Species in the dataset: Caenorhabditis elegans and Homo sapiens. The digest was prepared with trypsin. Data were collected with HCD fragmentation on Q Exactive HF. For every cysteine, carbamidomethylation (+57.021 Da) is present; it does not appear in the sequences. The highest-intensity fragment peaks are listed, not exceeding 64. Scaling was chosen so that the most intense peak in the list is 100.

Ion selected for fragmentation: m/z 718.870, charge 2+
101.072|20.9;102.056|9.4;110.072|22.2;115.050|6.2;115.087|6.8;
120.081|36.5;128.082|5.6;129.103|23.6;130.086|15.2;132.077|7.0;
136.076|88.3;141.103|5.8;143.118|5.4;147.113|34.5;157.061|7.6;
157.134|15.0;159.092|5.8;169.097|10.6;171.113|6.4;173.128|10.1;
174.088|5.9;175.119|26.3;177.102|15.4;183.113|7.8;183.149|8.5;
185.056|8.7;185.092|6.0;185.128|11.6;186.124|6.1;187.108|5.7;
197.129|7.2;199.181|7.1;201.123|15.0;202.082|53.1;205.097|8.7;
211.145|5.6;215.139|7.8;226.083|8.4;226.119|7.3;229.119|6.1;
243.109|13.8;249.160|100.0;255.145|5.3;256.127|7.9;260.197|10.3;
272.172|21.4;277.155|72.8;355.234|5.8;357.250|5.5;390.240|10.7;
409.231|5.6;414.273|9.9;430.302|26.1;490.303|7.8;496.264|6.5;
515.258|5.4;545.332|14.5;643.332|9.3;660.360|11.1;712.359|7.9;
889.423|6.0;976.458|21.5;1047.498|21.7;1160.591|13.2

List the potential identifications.
LYLASNDDN(deam)GLLK
Estimated confidence: confident, 99%
Lower-ranked matches: none close

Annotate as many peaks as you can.
a2+ 249.160; imm Y 136.076; b2+ 277.155; internal-SN 202.082; y1+ 147.113; y4+ 430.302; y1-H2O+ 129.103; y10+ 1047.498; y9+ 976.458; y1-NH3+ 130.086; internal-LA-CO 157.134; y5+ 545.332; y11+ 1160.591; internal-LA 185.128; y6+ 660.360; b3+ 390.240; y2+ 260.197; y6-NH3+ 643.332; internal-GL 171.113; y8+ 889.423; internal-SN-CO 174.088; internal-GL-CO 143.118

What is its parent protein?
CUB_2 domain-containing protein (CELE_Y46D2A.2, Q9N4X1, Caenorhabditis elegans), residues 41 to 53.

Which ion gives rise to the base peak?
That peak, m/z 249.160, is a2+: the first 2 residues (LY), charge 1+, minus CO.